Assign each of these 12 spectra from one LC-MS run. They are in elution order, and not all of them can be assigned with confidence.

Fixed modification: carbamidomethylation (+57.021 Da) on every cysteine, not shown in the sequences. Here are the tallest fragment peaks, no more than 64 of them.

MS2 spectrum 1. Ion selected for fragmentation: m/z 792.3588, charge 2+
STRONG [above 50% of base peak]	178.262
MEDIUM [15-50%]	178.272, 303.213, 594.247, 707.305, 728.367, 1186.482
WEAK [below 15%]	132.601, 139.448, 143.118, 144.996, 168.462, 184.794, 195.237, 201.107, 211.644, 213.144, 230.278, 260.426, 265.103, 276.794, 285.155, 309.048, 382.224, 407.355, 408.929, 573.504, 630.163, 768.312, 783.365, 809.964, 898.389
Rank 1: AVGGICQDYDSDKR
Posterior probability: 0.90
Other contenders: none in contention
Mods: only the fixed ones | Theoretical neutral mass: 1582.7046 Da
Labelled peaks:
303.213: y(2)
783.365: y(6)
898.389: y(7)
1186.482: y(9)
707.305: y(12)++
285.155: b(4)
143.118: a(2)

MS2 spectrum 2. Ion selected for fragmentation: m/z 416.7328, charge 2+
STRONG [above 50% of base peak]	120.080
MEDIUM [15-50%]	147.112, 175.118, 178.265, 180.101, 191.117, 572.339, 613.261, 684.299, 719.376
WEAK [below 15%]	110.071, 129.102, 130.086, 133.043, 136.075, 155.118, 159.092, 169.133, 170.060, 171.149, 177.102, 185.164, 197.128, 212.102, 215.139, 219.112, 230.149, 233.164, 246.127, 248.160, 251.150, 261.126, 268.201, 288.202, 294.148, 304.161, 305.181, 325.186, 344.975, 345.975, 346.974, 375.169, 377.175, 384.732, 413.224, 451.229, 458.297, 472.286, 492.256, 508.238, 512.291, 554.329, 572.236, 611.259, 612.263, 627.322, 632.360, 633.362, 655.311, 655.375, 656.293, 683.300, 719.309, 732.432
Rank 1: LM(ox)NPLTK
Posterior probability: 0.99
Other contenders: none in contention
Mods: oxidation on M2 | Theoretical neutral mass: 831.4524 Da
Labelled peaks:
147.112: y(1)
248.160: y(2)
458.297: y(4)
572.339: y(5)
719.376: y(6)
261.126: b(2)
375.169: b(3)
129.102: y(1)-H2O
130.086: y(1)-NH3
230.149: y(2)-H2O
554.329: y(5)-H2O
655.375: y(6)-CH4SO
197.128: b(2)-CH4SO
384.732: p-CH4SO++

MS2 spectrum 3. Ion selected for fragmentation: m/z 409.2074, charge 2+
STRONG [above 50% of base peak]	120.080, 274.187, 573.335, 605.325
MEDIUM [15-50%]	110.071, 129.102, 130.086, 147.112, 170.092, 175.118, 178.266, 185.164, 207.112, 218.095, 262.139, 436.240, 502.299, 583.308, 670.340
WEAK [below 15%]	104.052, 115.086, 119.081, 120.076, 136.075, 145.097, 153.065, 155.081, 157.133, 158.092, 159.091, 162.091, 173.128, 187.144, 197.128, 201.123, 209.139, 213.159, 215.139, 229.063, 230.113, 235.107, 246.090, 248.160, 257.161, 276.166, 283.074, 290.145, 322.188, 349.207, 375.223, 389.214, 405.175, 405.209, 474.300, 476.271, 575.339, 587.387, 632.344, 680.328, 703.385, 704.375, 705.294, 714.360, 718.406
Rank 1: FSFSTTK
Posterior probability: 0.99
Other contenders: none in contention
Mods: none | Theoretical neutral mass: 816.4018 Da
Labelled peaks:
147.112: y(1)
248.160: y(2)
349.207: y(3)
436.240: y(4)
583.308: y(5)
670.340: y(6)
235.107: b(2)
129.102: y(1)-H2O
130.086: y(1)-NH3
207.112: a(2)
120.080: immonium F

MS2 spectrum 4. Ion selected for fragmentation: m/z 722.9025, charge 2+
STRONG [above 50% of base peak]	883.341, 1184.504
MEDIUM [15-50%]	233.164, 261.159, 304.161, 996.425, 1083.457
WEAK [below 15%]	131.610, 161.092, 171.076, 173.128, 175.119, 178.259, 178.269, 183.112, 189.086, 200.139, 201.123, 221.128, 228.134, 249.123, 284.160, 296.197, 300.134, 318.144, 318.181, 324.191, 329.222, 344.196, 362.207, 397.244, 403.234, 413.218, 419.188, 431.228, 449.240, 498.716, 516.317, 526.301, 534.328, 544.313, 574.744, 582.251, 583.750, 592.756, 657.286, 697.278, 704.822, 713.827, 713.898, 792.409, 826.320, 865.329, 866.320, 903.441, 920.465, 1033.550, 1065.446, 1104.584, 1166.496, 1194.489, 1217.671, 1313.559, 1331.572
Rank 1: QVLALQSQLTDTK
Posterior probability: 0.90
Other contenders: none in contention
Mods: none | Theoretical neutral mass: 1443.7933 Da
Labelled peaks:
792.409: y(7)
920.465: y(8)
1033.550: y(9)
1104.584: y(10)
1217.671: y(11)
228.134: b(2)
903.441: y(8)-NH3
324.191: b(3)-NH3
200.139: a(2)
713.898: p-H2O++
Probable co-eluting peptide: IFTSIGEDYDER (2+), giving y(1) 175.119, b(2) 261.159, y(2) 304.161, b(3) 362.207, y(3) 419.188, b(4) 449.240, y(4) 582.251, y(5) 697.278, y(6) 826.320, y(7) 883.341, y(8) 996.425, y(9) 1083.457, y(10) 1184.504, y(11) 1331.572

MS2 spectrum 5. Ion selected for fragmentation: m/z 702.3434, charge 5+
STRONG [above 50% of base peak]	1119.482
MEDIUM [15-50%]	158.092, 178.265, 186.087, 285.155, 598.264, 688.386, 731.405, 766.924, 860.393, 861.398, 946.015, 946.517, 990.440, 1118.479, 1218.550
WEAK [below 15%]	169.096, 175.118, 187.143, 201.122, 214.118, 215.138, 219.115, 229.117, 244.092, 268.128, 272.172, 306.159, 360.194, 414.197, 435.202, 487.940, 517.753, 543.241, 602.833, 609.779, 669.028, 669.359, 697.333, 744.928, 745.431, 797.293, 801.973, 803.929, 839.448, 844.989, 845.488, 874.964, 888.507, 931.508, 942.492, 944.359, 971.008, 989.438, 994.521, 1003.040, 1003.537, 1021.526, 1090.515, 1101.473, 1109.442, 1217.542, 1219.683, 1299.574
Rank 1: VEGDTCSLNEFTITGSTYAPIGEVHKDDKPVK
Posterior probability: 0.60
Other contenders: none in contention
Labelled peaks:
731.405: y(13)++
487.940: y(13)+++
766.924: y(14)++
942.492: y(17)++
971.008: y(18)++
1021.526: y(19)++
229.117: b(2)
839.448: y(15)-H2O++
268.128: b(3)-H2O
201.122: a(2)
Probable co-eluting peptide: NAVEEYVYEMR (2+), giving y(1) 175.118, b(2) 186.087, b(3) 285.155, y(2) 306.159, b(4) 414.197, y(3) 435.202, b(5) 543.241, y(4) 598.264, y(5) 697.333, y(6) 860.393, y(7) 989.438, y(8) 1118.479, y(9) 1217.542

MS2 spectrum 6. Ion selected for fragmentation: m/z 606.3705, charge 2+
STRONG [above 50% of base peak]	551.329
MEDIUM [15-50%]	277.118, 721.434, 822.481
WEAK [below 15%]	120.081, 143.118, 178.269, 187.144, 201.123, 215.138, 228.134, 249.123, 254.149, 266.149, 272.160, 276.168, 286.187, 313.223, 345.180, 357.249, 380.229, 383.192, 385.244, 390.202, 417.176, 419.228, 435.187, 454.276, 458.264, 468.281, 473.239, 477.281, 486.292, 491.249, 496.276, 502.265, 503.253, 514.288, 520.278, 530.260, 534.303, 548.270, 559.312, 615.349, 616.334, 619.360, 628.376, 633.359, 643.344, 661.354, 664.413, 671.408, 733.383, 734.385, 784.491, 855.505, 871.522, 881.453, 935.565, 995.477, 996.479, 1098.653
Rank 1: LGGLSISPAGIVK
Posterior probability: 0.90
Other contenders: none in contention
Mods: none | Theoretical neutral mass: 1210.7285 Da
Labelled peaks:
671.408: y(7)
784.491: y(8)
871.522: y(9)
1098.653: y(12)
228.134: b(3)
143.118: a(2)

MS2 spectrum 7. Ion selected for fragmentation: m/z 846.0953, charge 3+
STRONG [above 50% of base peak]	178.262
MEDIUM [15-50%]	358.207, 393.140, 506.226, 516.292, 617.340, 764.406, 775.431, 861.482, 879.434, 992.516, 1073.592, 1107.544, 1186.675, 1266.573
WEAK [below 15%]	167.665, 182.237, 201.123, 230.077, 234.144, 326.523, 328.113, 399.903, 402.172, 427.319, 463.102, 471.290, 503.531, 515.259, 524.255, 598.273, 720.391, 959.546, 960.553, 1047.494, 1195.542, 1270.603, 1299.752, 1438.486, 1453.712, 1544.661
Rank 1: YDKLTVPDDIAANCVYLNIPNK
Posterior probability: 0.90
Other contenders: none in contention
Mods: only the fixed ones | Theoretical neutral mass: 2535.2679 Da
Labelled peaks:
358.207: y(3)
471.290: y(4)
861.482: y(7)
960.553: y(8)
720.391: b(6)
1047.494: b(9)
524.255: b(9)++
Probable co-eluting peptide: ITYHPDGPEGQAYDIDFTPPFR (3+), giving b(4) 515.259, y(4) 516.292, y(5) 617.340, y(6) 764.406, y(7) 879.434, y(8) 992.516, y(9) 1107.544, b(11) 1195.542, b(12) 1266.573, y(10) 1270.603, b(14) 1544.661

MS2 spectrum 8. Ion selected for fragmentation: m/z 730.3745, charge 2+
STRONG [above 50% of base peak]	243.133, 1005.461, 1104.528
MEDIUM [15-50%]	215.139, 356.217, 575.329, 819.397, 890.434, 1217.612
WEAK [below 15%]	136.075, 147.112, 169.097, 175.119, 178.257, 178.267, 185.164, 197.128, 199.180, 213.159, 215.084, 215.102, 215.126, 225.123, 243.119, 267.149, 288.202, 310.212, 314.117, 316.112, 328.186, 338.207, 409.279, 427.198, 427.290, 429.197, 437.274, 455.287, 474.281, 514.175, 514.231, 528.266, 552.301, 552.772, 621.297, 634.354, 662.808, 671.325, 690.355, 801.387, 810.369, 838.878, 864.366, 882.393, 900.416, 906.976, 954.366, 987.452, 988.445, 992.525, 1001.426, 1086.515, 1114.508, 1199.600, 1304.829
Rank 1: ELIVDAEDTWIR
Posterior probability: 0.99
Other contenders: none in contention
Mods: none | Theoretical neutral mass: 1458.7355 Da
Labelled peaks:
175.119: y(1)
288.202: y(2)
474.281: y(3)
575.329: y(4)
690.355: y(5)
819.397: y(6)
890.434: y(7)
1005.461: y(8)
1104.528: y(9)
552.772: y(9)++
1217.612: y(10)
243.133: b(2)
356.217: b(3)
455.287: b(4)
801.387: y(6)-H2O
987.452: y(8)-H2O
1086.515: y(9)-H2O
1199.600: y(10)-H2O
225.123: b(2)-H2O
338.207: b(3)-H2O
437.274: b(4)-H2O
552.301: b(5)-H2O
215.139: a(2)
427.290: a(4)
185.164: int IV-CO
213.159: int IV
215.102: int VD
316.112: int DAE
328.186: int IVD

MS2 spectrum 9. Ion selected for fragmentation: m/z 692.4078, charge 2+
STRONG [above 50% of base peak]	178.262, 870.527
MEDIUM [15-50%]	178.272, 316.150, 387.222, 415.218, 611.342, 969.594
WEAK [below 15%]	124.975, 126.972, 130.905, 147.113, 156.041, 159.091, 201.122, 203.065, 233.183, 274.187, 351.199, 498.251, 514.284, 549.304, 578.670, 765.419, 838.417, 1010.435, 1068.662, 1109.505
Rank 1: SDLVVPSELALLK
Posterior probability: 0.99
Other contenders: none in contention
Mods: none | Theoretical neutral mass: 1382.8021 Da
Labelled peaks:
147.113: y(1)
870.527: y(8)
969.594: y(9)
1068.662: y(10)
203.065: b(2)
316.150: b(3)
415.218: b(4)
514.284: b(5)
611.342: b(6)
387.222: a(4)
498.251: int PSELA

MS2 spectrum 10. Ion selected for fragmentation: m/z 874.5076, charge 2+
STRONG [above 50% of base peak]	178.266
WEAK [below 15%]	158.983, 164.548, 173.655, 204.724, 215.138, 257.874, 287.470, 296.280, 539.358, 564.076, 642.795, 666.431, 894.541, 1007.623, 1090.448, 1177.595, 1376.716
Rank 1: LVTSGPWLEVPPIALR
Posterior probability: 0.60
Other contenders: none in contention
Labelled peaks:
666.431: y(6)
894.541: y(8)
1007.623: y(9)

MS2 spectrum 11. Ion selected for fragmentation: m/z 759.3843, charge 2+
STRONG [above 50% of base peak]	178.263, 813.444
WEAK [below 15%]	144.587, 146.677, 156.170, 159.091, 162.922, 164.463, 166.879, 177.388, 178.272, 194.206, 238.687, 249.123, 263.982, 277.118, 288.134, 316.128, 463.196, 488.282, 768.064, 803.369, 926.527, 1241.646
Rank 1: FEWELPLDEALR
Posterior probability: 0.90
Other contenders: none in contention
Mods: none | Theoretical neutral mass: 1516.7562 Da
Labelled peaks:
488.282: y(4)
813.444: y(7)
926.527: y(8)
1241.646: y(10)
277.118: b(2)
463.196: b(3)
249.123: a(2)
288.134: int EW-CO
316.128: int EW
159.091: immonium W

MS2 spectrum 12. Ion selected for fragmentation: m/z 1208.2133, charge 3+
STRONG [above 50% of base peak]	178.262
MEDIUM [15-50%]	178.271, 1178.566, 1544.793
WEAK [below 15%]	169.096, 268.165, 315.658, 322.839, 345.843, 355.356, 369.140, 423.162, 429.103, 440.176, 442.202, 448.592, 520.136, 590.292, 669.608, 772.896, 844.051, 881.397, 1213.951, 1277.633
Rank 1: (pyro)-QEQAPVEDAGPAGANEDDSDVPAVVPLSEYDAVER
Posterior probability: 0.60
Other contenders: none in contention
Labelled peaks:
881.397: y(7)
1178.566: y(10)
1277.633: y(11)
1544.793: y(14)
772.896: y(14)++
369.140: b(3)
440.176: b(4)
268.165: int APV

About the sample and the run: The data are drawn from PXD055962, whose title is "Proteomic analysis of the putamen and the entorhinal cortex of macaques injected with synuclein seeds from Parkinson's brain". The sample: organism: Papio (baboon). Protease for the digest: trypsin. The peptide ions were fragmented by HCD; the mass spectrometer was Orbitrap Fusion Lumos.